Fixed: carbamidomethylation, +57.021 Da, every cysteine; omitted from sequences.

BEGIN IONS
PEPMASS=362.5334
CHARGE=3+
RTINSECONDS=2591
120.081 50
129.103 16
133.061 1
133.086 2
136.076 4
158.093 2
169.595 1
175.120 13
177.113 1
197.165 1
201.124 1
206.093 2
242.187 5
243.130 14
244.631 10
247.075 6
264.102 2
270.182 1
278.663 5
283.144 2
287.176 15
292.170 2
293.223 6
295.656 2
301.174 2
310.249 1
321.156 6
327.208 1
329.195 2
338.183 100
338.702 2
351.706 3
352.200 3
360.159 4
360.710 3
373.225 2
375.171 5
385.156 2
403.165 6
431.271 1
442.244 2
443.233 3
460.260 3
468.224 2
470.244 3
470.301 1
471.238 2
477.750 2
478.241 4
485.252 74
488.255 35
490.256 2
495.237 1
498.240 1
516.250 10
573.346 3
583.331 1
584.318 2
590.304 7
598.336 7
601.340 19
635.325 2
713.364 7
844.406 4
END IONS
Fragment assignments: 175.120 -> y1 | 338.183 -> y2 | 169.595 -> y2++ | 485.252 -> y3 | 243.130 -> y3++ | 598.336 -> y4 | 713.364 -> y5 | 844.406 -> y6 | 242.187 -> b2 | 373.225 -> b3 | 488.255 -> b4 | 244.631 -> b4++ | 601.340 -> b5 | 301.174 -> b5++ | 158.093 -> y1-NH3 | 321.156 -> y2-NH3 | 468.224 -> y3-NH3 | 477.750 -> y7-H2O++ | 478.241 -> y7-NH3++ | 470.244 -> b4-H2O | 583.331 -> b5-H2O | 584.318 -> b5-NH3 | 292.170 -> b5-H2O++ | 460.260 -> a4 | 573.346 -> a5 | 247.075 -> int. MD | 360.159 -> int. MDL | 375.171 -> int. KMD | 120.081 -> imm F | 136.076 -> imm Y
ID: LKMDLFYR [0.98]
Modified residues: none
Formula: C51H80N12O12S
Calculated mass: 1084.5739 Da
Intensity explained: 77%
Protein match: Adenylate kinase 8 (AK8, Q96MA6)
Residues: 431-438
Observed mass: 1084.578 Da

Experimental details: The sample was sourced from Homo sapiens. Enzyme: trypsin. Fragmentation technique: HCD.